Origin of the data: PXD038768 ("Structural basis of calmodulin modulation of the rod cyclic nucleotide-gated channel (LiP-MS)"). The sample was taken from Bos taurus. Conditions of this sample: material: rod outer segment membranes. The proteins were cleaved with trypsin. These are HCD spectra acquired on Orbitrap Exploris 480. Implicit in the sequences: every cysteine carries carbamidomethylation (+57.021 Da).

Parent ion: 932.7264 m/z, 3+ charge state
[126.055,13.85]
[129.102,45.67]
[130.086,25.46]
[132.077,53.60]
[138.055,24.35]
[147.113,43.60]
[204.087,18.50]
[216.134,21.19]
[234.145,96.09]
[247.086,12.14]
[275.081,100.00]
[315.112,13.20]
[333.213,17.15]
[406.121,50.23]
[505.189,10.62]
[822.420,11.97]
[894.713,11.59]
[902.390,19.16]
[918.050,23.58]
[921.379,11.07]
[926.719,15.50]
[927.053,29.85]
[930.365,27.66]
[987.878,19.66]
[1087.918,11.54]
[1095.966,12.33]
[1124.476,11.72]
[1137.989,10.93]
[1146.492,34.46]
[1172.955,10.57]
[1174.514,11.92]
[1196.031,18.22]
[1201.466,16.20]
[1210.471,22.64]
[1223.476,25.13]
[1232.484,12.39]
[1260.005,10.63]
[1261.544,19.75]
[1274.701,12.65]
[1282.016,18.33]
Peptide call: NCMVTTLCCGKNPLGDDEASTTVSK with a calcium ion in place of two protons (+37.947 Da); the site is not settled [0.40]; or anything else [0.60]
Fragment assignments:
- 147.11: y1
- 234.15: y2
- 333.21: y3
- 822.42: y8
- 1095.97: y20++
- 1146.49: y21++
- 1196.03: y22++
- 1261.54: y23++
- 894.71: y24+++
- 275.08: b2
- 406.12: b3
- 505.19: b4
- 930.37: b16++
- 987.88: b17++
- 1087.92: b19++
- 1232.48: b22++
- 1282.02: b23++
- 129.10: y1-H2O
- 130.09: y1-NH3
- 216.13: y2-H2O
- 1137.99: y21-NH3++
- 1172.96: b21-H2O++
- 1223.48: b22-H2O++
- 247.09: a2
- 926.72: p-H2O+++
- 927.05: p-NH3+++